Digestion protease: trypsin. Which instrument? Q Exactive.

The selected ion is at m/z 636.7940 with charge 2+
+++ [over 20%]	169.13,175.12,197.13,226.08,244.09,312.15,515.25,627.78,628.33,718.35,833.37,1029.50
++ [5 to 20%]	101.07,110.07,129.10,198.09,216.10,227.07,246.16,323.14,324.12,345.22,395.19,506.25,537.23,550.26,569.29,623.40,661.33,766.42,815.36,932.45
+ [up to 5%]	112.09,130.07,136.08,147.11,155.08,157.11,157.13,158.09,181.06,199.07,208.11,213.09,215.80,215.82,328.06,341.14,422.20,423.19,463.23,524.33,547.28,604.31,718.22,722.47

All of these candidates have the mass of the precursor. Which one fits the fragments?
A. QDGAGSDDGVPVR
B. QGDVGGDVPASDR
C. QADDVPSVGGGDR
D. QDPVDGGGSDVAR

Result: D, QDPVDGGGSDVAR. Count the b and y ions that match: 4 for A, 1 for B, 1 for C and 13 for D.

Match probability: 0.99
Identified fragments: 101.07 -> a1 | 112.09 -> imm(R-NH3) | 157.11 -> y1-H2O | 158.09 -> y1-NH3 | 169.13 -> internal PV-CO | 175.12 -> y1 | 197.13 -> internal PV | 213.09 -> internal DP | 216.10 -> a2 | 226.08 -> b2-H2O | 227.07 -> b2-NH3 | 244.09 -> b2 | 246.16 -> y2 | 312.15 -> internal DPV | 323.14 -> b3-H2O | 324.12 -> b3-NH3 | 341.14 -> b3 | 345.22 -> y3 | 422.20 -> b4-H2O | 423.19 -> b4-NH3 | 506.25 -> y11-H2O++ | 515.25 -> y11++ | 537.23 -> b5-H2O | 547.28 -> y5 | 604.31 -> y6 | 627.78 -> prec-H2O++ | 661.33 -> y7 | 718.35 -> y8 | 815.36 -> y9-H2O | 833.37 -> y9 | 932.45 -> y10 | 1029.50 -> y11